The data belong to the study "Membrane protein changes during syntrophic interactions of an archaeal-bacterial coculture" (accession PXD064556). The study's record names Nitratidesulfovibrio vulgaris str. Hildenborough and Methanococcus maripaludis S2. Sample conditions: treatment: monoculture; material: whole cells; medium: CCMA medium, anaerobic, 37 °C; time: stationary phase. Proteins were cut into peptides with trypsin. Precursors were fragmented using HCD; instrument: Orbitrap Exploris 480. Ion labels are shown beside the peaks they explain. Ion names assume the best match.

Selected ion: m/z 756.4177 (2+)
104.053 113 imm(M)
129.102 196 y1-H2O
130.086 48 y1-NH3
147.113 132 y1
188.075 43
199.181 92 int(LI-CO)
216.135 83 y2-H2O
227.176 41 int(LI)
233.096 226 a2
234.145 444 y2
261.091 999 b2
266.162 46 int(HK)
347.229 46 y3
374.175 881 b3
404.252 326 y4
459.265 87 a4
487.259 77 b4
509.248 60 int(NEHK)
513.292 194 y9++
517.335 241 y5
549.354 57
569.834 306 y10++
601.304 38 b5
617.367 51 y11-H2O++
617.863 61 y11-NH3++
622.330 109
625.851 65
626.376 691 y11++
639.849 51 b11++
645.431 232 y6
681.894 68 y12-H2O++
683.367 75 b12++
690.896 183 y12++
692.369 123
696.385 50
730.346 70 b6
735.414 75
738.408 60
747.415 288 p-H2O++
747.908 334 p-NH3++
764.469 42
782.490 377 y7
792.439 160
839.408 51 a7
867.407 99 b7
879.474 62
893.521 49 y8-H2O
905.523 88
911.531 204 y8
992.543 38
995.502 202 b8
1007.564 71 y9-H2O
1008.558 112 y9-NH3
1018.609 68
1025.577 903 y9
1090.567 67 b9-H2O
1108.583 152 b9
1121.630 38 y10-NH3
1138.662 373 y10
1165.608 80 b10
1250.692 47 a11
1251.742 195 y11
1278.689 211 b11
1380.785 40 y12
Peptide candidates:
  MELINEHKIGISK (99%)
Formula: C66H114N18O20S
Theoretical neutral mass: 1510.8177 Da
Mass error: +2.0 ppm
Matched intensity: 91%
From protein: Rubrerythrin (MMP1136, Q6LY55)
Residues: 1-13
Measured neutral mass: 1510.821 Da